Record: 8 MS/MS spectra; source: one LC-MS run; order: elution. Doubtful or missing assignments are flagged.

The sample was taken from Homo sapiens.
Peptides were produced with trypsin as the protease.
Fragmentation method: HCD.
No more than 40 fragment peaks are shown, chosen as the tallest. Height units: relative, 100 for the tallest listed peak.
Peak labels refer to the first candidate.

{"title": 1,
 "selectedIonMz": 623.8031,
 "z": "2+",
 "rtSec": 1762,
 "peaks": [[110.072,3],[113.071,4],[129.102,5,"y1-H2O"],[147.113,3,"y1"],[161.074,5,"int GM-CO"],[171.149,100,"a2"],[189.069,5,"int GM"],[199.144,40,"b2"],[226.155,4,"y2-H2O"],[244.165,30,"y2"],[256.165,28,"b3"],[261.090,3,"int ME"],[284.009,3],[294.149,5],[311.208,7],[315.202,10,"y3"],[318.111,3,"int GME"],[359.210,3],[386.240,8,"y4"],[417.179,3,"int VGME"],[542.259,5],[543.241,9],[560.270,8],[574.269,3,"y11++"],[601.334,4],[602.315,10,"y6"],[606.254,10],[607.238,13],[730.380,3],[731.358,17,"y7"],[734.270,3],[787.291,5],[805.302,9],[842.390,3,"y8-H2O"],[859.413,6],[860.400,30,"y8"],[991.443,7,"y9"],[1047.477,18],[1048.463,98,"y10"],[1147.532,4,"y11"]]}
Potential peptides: {"VVGMEESQ(+0.98)AAPK": "very strong"}
Matched intensity: 78%; Bond coverage: 10 of 11; Residues the ladder does not order: S7-Q8

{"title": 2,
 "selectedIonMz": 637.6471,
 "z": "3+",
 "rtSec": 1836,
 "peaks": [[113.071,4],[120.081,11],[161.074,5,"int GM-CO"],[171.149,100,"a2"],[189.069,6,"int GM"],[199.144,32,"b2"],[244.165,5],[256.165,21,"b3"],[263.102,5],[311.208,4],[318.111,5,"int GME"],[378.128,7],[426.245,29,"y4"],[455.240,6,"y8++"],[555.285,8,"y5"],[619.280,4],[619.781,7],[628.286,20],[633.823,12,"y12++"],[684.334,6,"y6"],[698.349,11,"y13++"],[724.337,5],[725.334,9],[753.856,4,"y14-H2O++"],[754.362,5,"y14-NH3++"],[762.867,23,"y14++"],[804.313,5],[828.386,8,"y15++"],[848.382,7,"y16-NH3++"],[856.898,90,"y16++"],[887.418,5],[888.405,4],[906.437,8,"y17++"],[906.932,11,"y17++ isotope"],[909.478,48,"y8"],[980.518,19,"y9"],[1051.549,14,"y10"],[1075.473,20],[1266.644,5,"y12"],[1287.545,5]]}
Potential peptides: {"VVGMEESQAAPKEEPGPR": "very strong"}
Matched intensity: 80%; Bond coverage: 12 of 17; Residues the ladder does not order: S7-Q8, P11-K12, P15-R18

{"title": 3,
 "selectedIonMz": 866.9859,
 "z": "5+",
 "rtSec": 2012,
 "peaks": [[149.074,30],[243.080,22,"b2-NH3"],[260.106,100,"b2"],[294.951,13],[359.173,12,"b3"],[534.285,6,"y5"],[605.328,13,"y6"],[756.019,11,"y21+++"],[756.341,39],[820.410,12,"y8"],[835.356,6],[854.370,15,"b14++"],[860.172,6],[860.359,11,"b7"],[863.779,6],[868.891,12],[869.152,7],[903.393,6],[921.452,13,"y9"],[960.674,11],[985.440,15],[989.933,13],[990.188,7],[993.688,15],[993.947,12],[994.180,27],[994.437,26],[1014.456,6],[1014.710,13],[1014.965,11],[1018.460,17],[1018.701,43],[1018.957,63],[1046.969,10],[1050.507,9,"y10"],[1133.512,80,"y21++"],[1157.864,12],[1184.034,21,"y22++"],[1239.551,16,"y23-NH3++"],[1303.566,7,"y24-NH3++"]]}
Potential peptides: {"MQVDQEEPHVEEQQQQTPAENKAESEEMETSQAGSKDK isolated at M+1": "strong"}
Matched intensity: 45%; Bond coverage: 11 of 37; Residues the ladder does not order: M1-Q2, D4-E7, P8-Q14, P18-M28, S31-Q32, G34-K38

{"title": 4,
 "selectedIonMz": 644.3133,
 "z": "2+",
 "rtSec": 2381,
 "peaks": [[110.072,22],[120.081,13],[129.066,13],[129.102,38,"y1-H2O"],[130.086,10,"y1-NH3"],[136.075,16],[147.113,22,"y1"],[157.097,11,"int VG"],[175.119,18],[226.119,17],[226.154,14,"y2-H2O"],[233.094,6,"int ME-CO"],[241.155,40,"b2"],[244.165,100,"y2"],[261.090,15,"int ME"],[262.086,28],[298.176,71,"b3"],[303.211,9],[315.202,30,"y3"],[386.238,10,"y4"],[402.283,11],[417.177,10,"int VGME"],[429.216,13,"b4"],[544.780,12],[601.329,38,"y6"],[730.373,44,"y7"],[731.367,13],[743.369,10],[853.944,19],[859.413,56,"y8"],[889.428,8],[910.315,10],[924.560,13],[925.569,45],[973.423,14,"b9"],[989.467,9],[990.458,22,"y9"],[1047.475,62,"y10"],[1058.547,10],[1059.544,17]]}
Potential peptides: {"(+42.01)-VVGMEESQAAPK": "strong"}
Matched intensity: 67%; Bond coverage: 9 of 11; Residues the ladder does not order: V1-V2, S7-Q8

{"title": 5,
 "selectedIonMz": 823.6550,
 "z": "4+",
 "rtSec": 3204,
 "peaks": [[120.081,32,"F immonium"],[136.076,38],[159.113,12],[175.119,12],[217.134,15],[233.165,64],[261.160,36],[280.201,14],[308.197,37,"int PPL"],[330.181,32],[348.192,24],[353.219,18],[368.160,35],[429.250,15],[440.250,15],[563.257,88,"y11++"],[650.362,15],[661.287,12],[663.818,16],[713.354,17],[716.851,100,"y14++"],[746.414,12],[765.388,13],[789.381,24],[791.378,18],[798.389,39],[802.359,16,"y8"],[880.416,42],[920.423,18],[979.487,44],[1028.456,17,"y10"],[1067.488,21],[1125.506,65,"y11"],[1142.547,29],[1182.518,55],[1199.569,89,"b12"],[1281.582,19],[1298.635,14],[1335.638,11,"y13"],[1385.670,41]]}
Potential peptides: {"(+42.01)-VGGVSPEEHPAPEVSTPFPPLPPEPEGGGEEK": "weak"}

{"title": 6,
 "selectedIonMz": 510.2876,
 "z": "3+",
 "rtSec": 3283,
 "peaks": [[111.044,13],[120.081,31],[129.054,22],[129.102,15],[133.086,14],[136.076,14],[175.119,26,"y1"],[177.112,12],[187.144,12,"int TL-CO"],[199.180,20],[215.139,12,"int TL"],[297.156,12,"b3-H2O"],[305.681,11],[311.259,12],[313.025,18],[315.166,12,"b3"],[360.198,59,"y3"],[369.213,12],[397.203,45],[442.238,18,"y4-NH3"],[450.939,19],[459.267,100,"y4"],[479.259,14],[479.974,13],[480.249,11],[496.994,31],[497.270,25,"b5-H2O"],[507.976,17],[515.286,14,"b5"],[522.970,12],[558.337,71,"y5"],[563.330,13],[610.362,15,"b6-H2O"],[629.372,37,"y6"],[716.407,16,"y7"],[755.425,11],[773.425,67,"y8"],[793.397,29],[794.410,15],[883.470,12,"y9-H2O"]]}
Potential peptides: {"QSVVTLQGSAVVANR": "very strong"}
Matched intensity: 54%; Bond coverage: 9 of 14; Residues the ladder does not order: Q1-V3, V4-T5, L6-Q7, A13-N14

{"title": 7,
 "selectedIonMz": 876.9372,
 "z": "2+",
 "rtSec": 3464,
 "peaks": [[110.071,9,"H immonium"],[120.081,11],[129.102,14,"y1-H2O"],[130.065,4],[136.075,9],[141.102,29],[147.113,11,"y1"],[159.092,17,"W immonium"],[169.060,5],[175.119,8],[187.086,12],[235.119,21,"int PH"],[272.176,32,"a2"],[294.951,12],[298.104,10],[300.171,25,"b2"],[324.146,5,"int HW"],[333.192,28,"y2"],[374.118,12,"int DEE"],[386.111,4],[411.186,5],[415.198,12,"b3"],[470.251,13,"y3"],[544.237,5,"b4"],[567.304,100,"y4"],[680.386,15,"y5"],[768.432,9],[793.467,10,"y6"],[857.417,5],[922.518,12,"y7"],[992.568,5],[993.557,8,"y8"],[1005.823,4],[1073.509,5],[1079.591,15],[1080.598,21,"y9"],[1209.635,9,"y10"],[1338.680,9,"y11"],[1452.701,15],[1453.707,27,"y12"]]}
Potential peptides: {"LWDEESAQ(+0.98)LLPHWK": "very strong"}
Matched intensity: 71%; Bond coverage: 12 of 13; Residues the ladder does not order: L1-W2

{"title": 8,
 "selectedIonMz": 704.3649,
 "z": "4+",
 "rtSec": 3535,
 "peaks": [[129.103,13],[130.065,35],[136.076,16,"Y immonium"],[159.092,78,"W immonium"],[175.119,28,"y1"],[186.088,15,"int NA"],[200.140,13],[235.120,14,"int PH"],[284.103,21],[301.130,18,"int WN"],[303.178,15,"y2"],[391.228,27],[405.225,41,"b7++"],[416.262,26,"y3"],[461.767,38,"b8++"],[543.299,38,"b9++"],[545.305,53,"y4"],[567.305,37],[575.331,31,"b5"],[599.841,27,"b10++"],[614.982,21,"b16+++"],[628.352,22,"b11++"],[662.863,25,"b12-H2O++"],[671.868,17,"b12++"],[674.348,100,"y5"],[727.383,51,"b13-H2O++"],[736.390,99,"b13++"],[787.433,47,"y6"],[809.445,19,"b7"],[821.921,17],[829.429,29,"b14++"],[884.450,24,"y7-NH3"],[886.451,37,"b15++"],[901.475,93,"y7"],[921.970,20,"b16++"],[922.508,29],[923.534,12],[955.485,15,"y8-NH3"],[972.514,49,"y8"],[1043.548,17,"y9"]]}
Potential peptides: {"ASRIFPHLYLGSEWNAANLEELQR": "very strong"}
Matched intensity: 85%; Bond coverage: 18 of 23; Residues the ladder does not order: A1-F5, P6-H7